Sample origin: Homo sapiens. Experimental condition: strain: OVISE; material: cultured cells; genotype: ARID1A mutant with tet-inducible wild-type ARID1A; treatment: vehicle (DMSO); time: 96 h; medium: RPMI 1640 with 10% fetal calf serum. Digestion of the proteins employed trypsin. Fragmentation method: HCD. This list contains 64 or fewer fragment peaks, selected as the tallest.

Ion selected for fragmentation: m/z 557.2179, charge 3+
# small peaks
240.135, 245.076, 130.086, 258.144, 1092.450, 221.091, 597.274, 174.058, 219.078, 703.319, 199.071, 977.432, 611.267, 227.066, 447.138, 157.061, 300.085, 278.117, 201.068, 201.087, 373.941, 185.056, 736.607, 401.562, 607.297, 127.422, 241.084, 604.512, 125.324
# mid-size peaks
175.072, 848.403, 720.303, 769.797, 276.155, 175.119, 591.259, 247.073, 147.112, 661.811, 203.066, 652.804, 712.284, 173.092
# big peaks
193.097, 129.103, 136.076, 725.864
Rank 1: MDSDEDEKEGEEEK
Confidence: very strong, 99%
Not ruled out: none
Chemical formula: C64H100N16O34S
Calculated mass: 1668.6309 Da
Precursor error: +0.6 ppm
Explained intensity: 39%
Bond coverage: 10 of 13
Observed mass: 1668.632 Da
Order not shown by the fragments: S3-D4, G10-E12
Matched peaks:
147.112 y1+ +K
276.155 y2+ +E
591.259 y5+ +GEE
720.303 y6+ +E
848.403 y7+ +K
977.432 y8+ +E
1092.450 y9+ +D
611.267 y10++ +E
712.284 y12++ +SD
769.797 y13++ +D
247.073 b2+ +MD
129.103 y1-H2O+
130.086 y1-NH3+
258.144 y2-H2O+
219.078 a2+